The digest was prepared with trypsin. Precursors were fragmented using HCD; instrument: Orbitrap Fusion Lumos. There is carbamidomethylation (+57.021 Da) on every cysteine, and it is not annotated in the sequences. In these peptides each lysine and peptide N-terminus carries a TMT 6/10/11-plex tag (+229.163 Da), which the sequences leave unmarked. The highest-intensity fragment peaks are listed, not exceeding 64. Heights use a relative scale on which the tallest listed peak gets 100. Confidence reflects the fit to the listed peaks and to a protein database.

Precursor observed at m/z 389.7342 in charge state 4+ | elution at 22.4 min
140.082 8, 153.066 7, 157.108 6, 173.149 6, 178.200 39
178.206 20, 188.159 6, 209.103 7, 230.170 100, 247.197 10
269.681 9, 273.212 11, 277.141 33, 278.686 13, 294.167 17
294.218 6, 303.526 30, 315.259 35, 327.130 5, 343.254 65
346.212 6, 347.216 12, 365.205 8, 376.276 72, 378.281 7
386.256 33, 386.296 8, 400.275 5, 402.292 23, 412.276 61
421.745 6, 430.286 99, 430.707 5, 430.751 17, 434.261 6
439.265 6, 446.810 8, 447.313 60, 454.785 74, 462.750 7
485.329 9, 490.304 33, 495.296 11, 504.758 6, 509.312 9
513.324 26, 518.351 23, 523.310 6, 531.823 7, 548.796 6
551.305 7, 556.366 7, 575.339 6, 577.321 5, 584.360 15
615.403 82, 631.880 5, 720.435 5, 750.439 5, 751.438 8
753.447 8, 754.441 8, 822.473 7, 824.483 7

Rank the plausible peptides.
LSM[Oxidation]AHRPAAK [99%]

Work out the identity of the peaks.
209.103 -> int. AH, 230.170 -> intact tag, 294.167 -> int. HR, 303.526 -> y6+++, 315.259 -> a1, 343.254 -> b1, 365.205 -> int. AHR, 376.276 -> y1, 386.256 -> y5++, 402.292 -> a2, 412.276 -> b2-H2O, 430.286 -> b2, 447.313 -> y2, 454.785 -> y6++, 462.750 -> b6-NH3++, 490.304 -> y7++, 513.324 -> b3-CH4SO, 518.351 -> y3, 577.321 -> b3, 584.360 -> b4-CH4SO, 615.403 -> y4

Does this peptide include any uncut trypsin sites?
There are none.

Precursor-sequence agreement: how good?
The m/z calculates to 389.7340, so the error is +0.4 ppm.

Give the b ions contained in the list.
b1, b2 and b3.